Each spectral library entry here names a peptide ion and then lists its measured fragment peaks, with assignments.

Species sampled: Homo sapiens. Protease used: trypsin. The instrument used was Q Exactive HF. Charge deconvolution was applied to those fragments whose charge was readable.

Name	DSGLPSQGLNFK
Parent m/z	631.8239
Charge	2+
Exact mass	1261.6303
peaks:
147.113 / 315 y1
154.050 / 78
155.081 / 79
157.096 / 67
159.113 / 80
173.128 / 190
175.071 / 79 a2
175.119 / 273
178.134 / 117
181.096 / 49
183.113 / 61
184.071 / 143
185.056 / 402 b2-H2O
185.092 / 76
185.128 / 54
185.165 / 176
186.088 / 58
187.107 / 74
197.055 / 105
197.128 / 127
200.139 / 112
201.123 / 259
202.081 / 90
203.066 / 108 b2
205.063 / 67
213.087 / 98
213.160 / 68
223.155 / 454
228.135 / 118
229.118 / 117
230.149 / 51
233.128 / 164
234.124 / 50
240.134 / 118
242.077 / 999 b3-H2O
244.093 / 85
244.163 / 53
246.145 / 68
251.151 / 216
260.087 / 469 b3
261.124 / 189
283.139 / 107
288.202 / 469
294.180 / 153 y2
304.501 / 92
311.172 / 96
318.145 / 132
326.143 / 332
344.155 / 97
345.177 / 123
370.168 / 61
374.167 / 57
374.236 / 72
389.181 / 811
397.220 / 59
403.158 / 85
408.225 / 137 y3
415.226 / 57
425.212 / 105
441.192 / 100
443.223 / 56
445.740 / 134 y8++
455.260 / 73
465.254 / 63
487.320 / 53
488.247 / 156
525.260 / 57
557.268 / 83
571.284 / 61
575.281 / 91
578.328 / 137 y5
580.271 / 62
597.296 / 114 int PSQGLN
670.361 / 62
689.360 / 113 y6-NH3
703.371 / 51
706.386 / 97 y6
720.189 / 86
744.352 / 48
776.387 / 63 y7-NH3
793.415 / 235 y7
798.386 / 58
803.397 / 57
808.425 / 62
809.418 / 86
814.396 / 69
831.423 / 66
839.442 / 54
850.414 / 54
872.467 / 65 y8-H2O
873.446 / 56 y8-NH3
890.471 / 957 y8
927.506 / 125
928.519 / 303
929.500 / 75
947.468 / 79
948.487 / 82
1011.479 / 465
1124.554 / 116
1204.038 / 48
Reliability: confident

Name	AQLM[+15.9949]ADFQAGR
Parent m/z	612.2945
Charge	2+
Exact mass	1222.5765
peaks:
147.112 / 170
155.081 / 64
155.117 / 33
157.134 / 59
158.092 / 80 y1-NH3
159.091 / 34
166.049 / 156
169.096 / 64
169.133 / 67
172.109 / 50 a2
173.129 / 144
175.119 / 276 y1
180.101 / 368
183.076 / 443 b2-NH3
183.112 / 70
185.130 / 37
185.165 / 47
197.129 / 140
199.180 / 37
200.103 / 921 b2
200.137 / 187
201.123 / 70
215.139 / 463
217.536 / 278
218.150 / 38
219.079 / 45
223.075 / 62
223.155 / 88
225.098 / 52
226.119 / 44
228.134 / 107
232.140 / 117 y2
234.124 / 63
235.145 / 36
237.123 / 58
242.150 / 42
243.134 / 486
244.097 / 47
244.164 / 62
246.156 / 89
248.159 / 56
251.150 / 181
253.093 / 96
261.126 / 114
278.150 / 68
303.177 / 140 y3
304.501 / 81
313.187 / 200 b3
328.200 / 39
329.182 / 72
346.207 / 70
355.068 / 87
366.177 / 56
372.158 / 77
414.210 / 49 y4-NH3
424.207 / 48
431.235 / 89 y4
480.750 / 125
509.271 / 70
535.769 / 38
555.291 / 85
560.274 / 100
567.767 / 66 y10-H2O++
578.304 / 773 y5
603.314 / 52
610.321 / 77
659.345 / 56
668.410 / 52
693.331 / 446 y6
721.344 / 76
738.377 / 121
764.368 / 999 y7
820.375 / 61
822.405 / 38
847.403 / 652 y8-CH4SO
856.489 / 155
857.493 / 314
867.413 / 138
911.401 / 335 y8
925.498 / 50
960.489 / 886 y9-CH4SO
972.522 / 52
980.493 / 176
1024.496 / 233 y9
1025.481 / 59
1124.544 / 218
Reliability: confident